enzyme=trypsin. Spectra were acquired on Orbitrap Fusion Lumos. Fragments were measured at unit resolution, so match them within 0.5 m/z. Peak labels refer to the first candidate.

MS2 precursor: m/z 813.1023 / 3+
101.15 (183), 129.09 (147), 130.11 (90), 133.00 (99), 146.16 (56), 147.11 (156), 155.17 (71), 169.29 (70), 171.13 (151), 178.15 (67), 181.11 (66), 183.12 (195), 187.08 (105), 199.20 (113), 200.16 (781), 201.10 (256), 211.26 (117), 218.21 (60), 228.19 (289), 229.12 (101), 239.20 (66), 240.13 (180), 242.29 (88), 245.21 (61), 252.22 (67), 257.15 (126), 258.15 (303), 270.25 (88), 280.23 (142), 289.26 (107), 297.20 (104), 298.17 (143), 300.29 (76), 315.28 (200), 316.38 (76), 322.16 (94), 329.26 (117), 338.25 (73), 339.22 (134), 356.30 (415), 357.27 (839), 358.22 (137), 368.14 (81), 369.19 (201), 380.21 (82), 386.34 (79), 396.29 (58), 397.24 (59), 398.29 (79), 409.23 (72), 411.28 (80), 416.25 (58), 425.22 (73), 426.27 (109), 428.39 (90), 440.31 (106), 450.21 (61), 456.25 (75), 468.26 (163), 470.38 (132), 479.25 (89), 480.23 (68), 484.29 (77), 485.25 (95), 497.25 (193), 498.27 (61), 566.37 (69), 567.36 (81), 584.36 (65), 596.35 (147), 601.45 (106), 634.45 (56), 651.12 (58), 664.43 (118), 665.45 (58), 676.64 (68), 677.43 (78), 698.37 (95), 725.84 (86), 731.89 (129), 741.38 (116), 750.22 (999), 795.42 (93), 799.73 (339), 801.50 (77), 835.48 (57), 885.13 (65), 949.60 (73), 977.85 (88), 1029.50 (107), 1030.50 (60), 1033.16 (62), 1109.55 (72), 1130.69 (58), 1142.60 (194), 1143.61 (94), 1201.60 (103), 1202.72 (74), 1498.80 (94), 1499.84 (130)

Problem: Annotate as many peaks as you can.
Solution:
750.22,y14^2+
357.27,y3
200.16,a2
356.30,b3
799.73,y15^2+
228.19,b2
468.26,y13^3+
147.11,y1
129.09,y1-H2O
358.22,y3 isotope
339.22,b3-NH3 or y3-H2O
470.38,y4
664.43,y6
741.38,b7
601.45,y11^2+
1201.60,y11
1498.80,y14
977.85,y19^2+
484.29,b4
801.50,y7
456.25,a4
1202.72,y11 isotope
338.25,b3-H2O
1130.69,y10
665.45,y6 isotope

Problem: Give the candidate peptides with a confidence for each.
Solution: NLQQGEAVVPTVAQSNHGHLPIK
Match confidence: 99%

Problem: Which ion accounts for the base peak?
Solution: m/z 750.22: y14^2+, the last 14 residues (PTVAQSNHGHLPIK), charge 2+.

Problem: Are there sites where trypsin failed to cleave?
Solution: None present.